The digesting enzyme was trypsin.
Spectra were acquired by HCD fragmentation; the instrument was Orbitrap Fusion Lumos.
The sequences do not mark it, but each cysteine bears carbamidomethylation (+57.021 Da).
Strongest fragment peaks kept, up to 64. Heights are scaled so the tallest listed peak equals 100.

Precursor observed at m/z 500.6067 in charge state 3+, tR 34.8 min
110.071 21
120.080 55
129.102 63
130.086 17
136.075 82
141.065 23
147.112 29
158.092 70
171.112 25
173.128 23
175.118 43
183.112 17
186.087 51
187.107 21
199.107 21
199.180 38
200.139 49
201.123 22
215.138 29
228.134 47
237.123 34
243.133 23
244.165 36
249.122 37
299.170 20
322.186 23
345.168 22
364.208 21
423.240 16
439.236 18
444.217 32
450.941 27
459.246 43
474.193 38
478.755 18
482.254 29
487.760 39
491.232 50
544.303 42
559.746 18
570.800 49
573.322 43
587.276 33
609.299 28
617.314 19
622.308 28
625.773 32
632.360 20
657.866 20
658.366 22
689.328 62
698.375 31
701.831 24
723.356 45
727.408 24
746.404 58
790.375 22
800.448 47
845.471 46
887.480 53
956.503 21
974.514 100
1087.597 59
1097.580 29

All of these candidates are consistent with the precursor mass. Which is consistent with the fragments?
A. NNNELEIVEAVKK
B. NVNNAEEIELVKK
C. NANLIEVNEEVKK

Best fit: C

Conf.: 99%
Interpreted peaks: y1-H2O (129.102) | y1-NH3 (130.086) | y1 (147.112) | a2 (158.092) | b2 (186.087) | internal-ANL (299.170) | y7^2 (423.240) | y8-H2O^2 (478.755) | y8^2 (487.760) | y9^2 (544.303) | y5 (632.360) | y11^2 (657.866) | y11^2 isotope (658.366) | y6 (746.404) | y7 (845.471) | y8-H2O (956.503) | y8 (974.514) | y9 (1087.597)